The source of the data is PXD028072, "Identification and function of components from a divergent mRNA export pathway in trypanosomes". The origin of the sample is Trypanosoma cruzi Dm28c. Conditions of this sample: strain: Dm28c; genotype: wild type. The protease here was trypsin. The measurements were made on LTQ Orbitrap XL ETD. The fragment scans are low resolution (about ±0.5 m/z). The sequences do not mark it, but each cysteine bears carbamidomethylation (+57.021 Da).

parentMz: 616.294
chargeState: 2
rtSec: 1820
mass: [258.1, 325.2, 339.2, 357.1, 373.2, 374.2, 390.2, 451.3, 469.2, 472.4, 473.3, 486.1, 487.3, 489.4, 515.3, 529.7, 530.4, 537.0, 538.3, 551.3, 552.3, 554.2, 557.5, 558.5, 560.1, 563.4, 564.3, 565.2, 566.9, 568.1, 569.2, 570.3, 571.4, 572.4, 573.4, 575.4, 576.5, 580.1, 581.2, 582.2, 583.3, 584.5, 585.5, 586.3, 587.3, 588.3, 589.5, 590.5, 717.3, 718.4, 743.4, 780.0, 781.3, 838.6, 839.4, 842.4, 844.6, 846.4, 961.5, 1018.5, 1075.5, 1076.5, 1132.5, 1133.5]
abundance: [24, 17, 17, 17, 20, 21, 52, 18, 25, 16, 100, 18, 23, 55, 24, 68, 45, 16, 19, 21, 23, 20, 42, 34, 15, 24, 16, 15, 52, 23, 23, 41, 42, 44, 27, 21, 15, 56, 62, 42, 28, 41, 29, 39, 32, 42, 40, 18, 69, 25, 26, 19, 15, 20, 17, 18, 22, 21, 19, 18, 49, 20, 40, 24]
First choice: VGGGS(+27.99)EVEVNEK
Match probability: 0.80
Lower-ranked matches: other 0.20
Precursor neutral mass: 1230.573 Da
Identified fragments: 258.1 -> y2-H2O; 373.2 -> y3-NH3; 390.2 -> y3; 489.4 -> y4; 515.3 -> b6; 538.3 -> y10²⁺; 566.9 -> y11²⁺; 717.3 -> y6; 718.4 -> y6 isotope; 743.4 -> b8; 842.4 -> b9; 846.4 -> y7; 961.5 -> y8; 1018.5 -> y9; 1075.5 -> y10; 1076.5 -> y10 isotope; 1132.5 -> y11; 1133.5 -> y11 isotope